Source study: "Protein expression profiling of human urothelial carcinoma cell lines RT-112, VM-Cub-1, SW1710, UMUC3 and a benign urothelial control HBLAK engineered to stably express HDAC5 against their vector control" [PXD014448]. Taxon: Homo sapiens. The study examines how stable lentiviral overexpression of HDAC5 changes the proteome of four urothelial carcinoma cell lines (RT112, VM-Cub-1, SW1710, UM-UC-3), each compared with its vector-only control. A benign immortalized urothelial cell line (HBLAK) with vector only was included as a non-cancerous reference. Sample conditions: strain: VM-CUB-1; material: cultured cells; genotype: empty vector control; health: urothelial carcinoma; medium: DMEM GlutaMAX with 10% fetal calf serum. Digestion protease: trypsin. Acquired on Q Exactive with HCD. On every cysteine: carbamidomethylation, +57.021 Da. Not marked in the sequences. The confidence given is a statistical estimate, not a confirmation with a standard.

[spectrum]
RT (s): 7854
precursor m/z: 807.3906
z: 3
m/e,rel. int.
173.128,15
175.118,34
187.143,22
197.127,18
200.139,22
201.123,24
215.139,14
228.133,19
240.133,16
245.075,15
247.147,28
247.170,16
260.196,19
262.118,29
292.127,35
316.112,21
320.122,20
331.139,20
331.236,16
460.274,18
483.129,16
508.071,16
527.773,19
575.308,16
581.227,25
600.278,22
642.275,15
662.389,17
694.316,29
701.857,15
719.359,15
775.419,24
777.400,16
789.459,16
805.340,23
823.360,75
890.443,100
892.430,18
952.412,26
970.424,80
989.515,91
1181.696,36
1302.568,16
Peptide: EQHDALEFFNSLVDSLDEALK (99%)
Mods: none | Elemental formula: C107H162N26O38 | Share of listed intensity explained: 56% | Bond coverage: 11 of 20 | Neutral mass: 2419.150 Da | Order not shown by the fragments: E1-A5, F9-L12, S15-L16, L20-K21
Fragment matches: 173.13: internal-SL-28; 201.12: internal-SL; 245.08: internal-DE; 260.20: y2; 262.12: internal-FN; 316.11: internal-DEA; 331.24: y3; 460.27: y4; 575.31: y5; 581.23: b5; 694.32: b6; 775.42: y7; 805.34: b7-18; 823.36: b7; 890.44: y8; 952.41: b8-18; 970.42: b8; 989.52: y9